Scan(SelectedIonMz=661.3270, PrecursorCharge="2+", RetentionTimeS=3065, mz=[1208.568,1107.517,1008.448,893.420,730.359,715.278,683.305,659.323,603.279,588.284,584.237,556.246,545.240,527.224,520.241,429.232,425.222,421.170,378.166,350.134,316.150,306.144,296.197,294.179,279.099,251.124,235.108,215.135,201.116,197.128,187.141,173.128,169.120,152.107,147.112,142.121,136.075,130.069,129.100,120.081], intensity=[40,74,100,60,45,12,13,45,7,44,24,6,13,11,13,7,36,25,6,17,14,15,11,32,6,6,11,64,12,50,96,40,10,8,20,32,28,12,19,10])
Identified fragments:
120.08	imm(F)
136.08	imm(Y)
147.11	y1+
187.14	a2+
197.13	b2-H2O+
215.14	b2+
235.11	int YA
279.10	int DY
294.18	y2+
296.20	b3-H2O+
306.14	int YAA
316.15	int TVD
350.13	int DYA
378.17	int VDY
421.17	int DYAA
425.22	y3+
429.23	b4+
588.28	y4+
659.32	y5+
730.36	y6+
893.42	y7+
1008.45	y8+
1107.52	y9+
1208.57	y10+
Ranking:
* ITVDYAAYMFK (0.99)
PTMs: none; Calculated mass: 1320.6424 Da; Precursor error: -2.2 ppm; Explained intensity: 78%; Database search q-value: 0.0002; Neutral mass: 1320.639 Da; Specificity: one end was not made by the enzyme

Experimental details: The proteins had been digested by trypsin.